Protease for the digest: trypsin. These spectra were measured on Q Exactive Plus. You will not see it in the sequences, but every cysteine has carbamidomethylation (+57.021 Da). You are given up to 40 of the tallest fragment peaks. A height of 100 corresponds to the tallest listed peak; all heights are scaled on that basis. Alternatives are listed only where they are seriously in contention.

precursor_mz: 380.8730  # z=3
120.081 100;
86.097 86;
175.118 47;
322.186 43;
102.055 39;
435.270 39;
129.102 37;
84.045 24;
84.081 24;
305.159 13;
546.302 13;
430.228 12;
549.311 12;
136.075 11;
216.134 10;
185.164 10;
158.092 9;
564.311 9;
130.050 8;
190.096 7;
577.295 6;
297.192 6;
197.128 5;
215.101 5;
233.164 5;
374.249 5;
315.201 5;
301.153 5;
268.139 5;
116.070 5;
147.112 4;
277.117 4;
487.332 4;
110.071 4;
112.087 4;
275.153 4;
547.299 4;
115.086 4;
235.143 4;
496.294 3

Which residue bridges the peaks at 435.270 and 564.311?
The distance between the peaks is 129.041, which fits the residue mass of glutamate (E), 129.043.

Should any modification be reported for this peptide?
Yes, modified as follows: deamidation on N4.

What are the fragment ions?
175.118 [y1], 322.186 [y2], 435.270 [y3], 564.311 [y4], 216.134 [b2], 315.201 [b3], 430.228 [b4], 577.295 [b5], 158.092 [y1-17], 305.159 [y2-17], 546.302 [y4-18], 297.192 [b3-18], 215.101 [internal VN[Deamidated]], 277.117 [internal FE], 84.045 [imm(E-18)], 84.081 [imm(K-17)], 86.097 [imm(L/I)], 102.055 [imm(E)], 112.087 [imm(R-17)], 120.081 [imm(F)]

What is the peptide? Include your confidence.
- SKVN[Deamidated]FEIFR (secure, 99%)

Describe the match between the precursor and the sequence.
We calculate m/z 380.8731, so the error is -0.3 ppm.

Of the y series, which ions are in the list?
y1, y2, y3 and y4.

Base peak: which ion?
The signal at m/z 120.081 is annotated imm(F): the immonium ion of phenylalanine.

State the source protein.
Iron starvation induced protein (ISIP2A, B7FYL2), residues 344 to 352.